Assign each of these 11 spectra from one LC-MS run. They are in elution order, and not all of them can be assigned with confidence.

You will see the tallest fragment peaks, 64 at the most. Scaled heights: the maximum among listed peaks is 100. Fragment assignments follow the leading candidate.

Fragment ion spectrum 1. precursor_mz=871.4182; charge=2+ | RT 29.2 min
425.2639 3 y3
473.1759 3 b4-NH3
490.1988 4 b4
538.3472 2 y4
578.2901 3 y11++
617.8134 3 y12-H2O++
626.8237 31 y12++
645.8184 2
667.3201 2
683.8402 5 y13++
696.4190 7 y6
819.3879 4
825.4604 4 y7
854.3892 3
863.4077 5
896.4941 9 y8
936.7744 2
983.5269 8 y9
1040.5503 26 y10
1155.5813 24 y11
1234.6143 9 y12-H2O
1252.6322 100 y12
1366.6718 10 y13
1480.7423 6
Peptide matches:
1. NFNNPN(deam)GSAEASLHIR - 99%
Formula: C73H112N24O26
Monoisotopic mass: 1740.8180 Da
Residues the ladder does not order: N1-N3, A11-S12, H14-R16

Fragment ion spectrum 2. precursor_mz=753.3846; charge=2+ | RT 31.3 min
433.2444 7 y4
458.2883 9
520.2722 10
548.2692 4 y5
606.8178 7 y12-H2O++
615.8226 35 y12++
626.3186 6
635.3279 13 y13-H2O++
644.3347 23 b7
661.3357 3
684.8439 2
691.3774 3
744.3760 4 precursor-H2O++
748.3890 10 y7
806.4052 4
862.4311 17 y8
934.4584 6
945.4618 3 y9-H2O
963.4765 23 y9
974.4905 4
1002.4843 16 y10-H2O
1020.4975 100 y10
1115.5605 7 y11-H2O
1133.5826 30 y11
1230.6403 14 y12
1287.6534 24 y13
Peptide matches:
1. FAGPLGTNSIS(fo)TNAK - 50%
2. FAGPLGTNS(fo)ISTNAK - 35%
3. none of these - 15%

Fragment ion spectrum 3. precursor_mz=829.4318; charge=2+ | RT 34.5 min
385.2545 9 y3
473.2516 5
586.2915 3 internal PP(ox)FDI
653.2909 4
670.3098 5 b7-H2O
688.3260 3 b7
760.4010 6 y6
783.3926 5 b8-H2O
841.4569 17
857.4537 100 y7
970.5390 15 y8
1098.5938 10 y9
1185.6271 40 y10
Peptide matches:
1. TSGNLSQIPP(ox)FDIPR - 30%
2. none of these - 70%

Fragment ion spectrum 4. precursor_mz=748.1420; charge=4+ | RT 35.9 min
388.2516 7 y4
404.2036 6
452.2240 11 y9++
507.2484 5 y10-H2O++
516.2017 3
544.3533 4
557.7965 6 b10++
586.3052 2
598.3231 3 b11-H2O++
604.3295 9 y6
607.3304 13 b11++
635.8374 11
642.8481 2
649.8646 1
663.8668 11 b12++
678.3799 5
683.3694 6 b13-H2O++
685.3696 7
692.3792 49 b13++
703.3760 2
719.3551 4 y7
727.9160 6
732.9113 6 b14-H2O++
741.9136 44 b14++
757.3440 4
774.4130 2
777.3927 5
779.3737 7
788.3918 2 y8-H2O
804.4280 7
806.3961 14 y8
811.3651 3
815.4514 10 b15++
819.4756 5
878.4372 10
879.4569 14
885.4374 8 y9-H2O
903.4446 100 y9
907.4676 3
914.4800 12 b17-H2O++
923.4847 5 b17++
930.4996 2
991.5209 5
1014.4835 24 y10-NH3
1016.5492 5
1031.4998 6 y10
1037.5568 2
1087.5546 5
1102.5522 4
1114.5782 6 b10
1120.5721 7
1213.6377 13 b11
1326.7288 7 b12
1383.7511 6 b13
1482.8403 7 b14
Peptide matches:
1. VTK(cam)SKPETGEVIGVFESLQPSDTDLGAK - 20%
2. VTKSK(cam)PETGEVIGVFESLQPSDTDLGAK - 20%
3. VTKSKPE(cam)TGEVIGVFESLQPSDTDLGAK - 15%
4. VTKSKPETGE(cam)VIGVFESLQPSDTDLGAK - 15%
5. none of these - 30%

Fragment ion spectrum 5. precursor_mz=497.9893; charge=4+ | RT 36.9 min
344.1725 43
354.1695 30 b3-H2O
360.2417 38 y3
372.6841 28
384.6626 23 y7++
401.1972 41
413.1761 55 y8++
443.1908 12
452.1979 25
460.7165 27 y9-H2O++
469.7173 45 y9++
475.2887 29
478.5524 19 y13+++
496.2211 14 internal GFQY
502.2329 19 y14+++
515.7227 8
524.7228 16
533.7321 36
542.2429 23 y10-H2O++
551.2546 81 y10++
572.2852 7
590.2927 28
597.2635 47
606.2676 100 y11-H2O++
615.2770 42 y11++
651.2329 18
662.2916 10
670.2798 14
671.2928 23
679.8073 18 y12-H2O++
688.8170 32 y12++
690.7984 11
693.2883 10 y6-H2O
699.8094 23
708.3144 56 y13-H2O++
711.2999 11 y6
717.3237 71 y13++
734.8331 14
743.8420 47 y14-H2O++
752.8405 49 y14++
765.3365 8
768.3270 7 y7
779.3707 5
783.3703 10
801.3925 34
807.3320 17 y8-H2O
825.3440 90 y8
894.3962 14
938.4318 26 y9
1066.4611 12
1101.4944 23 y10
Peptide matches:
1. ELELAGFQYLGGPDDGKR plus an aluminium ion in place of three protons (+23.958 Da), site not determined - 90%

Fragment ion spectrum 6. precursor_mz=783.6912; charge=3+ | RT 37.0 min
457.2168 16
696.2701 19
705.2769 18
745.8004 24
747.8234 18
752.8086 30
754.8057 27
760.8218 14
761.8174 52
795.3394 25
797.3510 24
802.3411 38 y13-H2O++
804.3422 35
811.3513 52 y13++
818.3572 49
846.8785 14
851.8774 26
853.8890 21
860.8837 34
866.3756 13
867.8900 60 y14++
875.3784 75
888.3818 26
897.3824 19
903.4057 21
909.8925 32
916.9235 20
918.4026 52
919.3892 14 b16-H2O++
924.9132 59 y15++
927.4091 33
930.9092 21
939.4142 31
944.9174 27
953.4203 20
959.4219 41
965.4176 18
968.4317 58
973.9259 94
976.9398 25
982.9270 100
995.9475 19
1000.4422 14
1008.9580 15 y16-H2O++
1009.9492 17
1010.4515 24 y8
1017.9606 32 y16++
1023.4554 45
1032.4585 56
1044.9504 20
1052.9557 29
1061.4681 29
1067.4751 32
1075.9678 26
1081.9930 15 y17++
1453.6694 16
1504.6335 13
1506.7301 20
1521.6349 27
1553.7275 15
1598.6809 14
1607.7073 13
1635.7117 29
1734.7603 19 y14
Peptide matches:
1. VSQWNLDFTQ(-nh3)HSEQGDRYR - 25%
2. VSQWNLDFTQHSEQ(-nh3)GDRYR - 10%
3. none of these - 65%

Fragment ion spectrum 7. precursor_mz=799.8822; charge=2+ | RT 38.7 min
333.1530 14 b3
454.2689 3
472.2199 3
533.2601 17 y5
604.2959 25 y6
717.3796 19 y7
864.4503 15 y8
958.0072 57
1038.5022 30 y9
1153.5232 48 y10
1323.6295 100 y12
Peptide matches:
1. FQGLDC(pam)FLAGDDVK - 90%
Formula: C71H107N17O23S
Monoisotopic mass: 1597.7446 Da
Residues the ladder does not order: F1-Q2, G10-K14

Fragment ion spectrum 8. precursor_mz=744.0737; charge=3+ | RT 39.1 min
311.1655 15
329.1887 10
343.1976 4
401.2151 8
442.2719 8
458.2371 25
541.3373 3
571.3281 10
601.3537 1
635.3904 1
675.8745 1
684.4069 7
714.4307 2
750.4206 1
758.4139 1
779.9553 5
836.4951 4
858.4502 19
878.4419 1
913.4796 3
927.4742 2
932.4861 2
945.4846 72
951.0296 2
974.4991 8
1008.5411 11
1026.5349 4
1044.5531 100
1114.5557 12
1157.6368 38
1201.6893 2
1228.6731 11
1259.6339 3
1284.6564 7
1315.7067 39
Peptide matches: unidentified

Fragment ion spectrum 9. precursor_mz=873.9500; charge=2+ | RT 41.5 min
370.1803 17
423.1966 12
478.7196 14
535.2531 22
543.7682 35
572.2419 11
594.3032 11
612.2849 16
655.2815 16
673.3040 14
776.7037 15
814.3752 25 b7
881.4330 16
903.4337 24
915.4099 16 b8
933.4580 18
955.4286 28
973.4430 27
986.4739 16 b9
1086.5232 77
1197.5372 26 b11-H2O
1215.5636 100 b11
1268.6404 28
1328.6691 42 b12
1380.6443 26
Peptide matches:
1. LEP(ox)GQSWTATQLLSIS - 30%
2. LEPGQSW(ox)TATQLLSIS - 5%
3. none of these - 65%

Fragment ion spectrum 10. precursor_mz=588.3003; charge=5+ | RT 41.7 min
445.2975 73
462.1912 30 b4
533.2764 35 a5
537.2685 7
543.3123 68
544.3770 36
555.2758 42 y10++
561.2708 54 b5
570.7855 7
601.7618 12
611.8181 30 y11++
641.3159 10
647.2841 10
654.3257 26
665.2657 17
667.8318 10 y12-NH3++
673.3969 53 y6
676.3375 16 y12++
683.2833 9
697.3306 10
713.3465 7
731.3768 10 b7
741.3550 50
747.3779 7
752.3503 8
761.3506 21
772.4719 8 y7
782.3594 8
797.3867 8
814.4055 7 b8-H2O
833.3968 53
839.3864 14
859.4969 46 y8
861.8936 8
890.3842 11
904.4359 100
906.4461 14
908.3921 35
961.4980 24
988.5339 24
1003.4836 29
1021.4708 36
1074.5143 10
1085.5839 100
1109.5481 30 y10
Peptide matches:
1. FEQGVIGTPQLTDSIEIPESVEVLGQK + an aluminium ion in place of three protons (+23.958 Da) (site open) - 40%
2. none of these - 60%

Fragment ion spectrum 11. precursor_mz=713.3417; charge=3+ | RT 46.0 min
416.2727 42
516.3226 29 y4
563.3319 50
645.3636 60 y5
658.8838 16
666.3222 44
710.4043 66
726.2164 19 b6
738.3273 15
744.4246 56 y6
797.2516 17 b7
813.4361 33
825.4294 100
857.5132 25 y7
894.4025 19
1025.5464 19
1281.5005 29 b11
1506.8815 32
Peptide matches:
1. EDQVDDAELLELVELEVR, carrying an aluminium ion in place of three protons (+23.958 Da) at an undetermined site - 40%
2. none of these - 60%

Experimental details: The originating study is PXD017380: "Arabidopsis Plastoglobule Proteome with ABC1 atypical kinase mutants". The sample is from Arabidopsis thaliana. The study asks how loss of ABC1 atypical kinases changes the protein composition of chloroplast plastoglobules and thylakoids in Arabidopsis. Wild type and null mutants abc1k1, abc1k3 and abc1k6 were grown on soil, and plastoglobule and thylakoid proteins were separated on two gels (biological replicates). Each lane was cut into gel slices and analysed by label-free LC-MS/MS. Experimental condition: strain: Col-0; time: 2.5 weeks growth; medium: soil, 16 hour photoperiod. The proteins were cleaved with trypsin. Data were collected on Q Exactive.